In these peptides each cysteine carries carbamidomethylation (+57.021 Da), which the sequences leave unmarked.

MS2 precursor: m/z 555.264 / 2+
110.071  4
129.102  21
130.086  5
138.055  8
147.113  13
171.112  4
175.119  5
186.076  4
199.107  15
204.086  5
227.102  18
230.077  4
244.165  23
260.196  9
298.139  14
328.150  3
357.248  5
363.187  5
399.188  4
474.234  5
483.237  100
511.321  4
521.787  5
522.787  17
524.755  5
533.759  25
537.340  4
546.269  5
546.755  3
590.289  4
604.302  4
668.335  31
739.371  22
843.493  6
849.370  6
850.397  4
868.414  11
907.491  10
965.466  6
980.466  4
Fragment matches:
147.113	y1
363.187	y3
668.335	y6
739.371	y7
868.414	y8
965.466	y9
483.237	y9^2
129.102	y1-H2O
130.086	y1-NH3
850.397	y8-H2O
474.234	y9-H2O^2
546.755	precursor-NH3^2
199.107	int. PE-CO
227.102	int. PE
298.139	int. PEA
110.071	imm. H
Proposed peptide: [Carbamyl]-TPEAPAHSEK
Estimated probability: 99%
Other contenders: none
PTMs: carbamylation on the N-terminus | Chemical formula: C46H72N14O18 | Theoretical neutral mass: 1108.5149 Da | Bond coverage: 6 of 9 | Source protein: SPATS2-like protein (SPATS2L, Q9NUQ6)

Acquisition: The sample was prepared from Homo sapiens. Experimental condition: material: cell line; strain: 59M. The protease used was trypsin. Peptides were fragmented with HCD.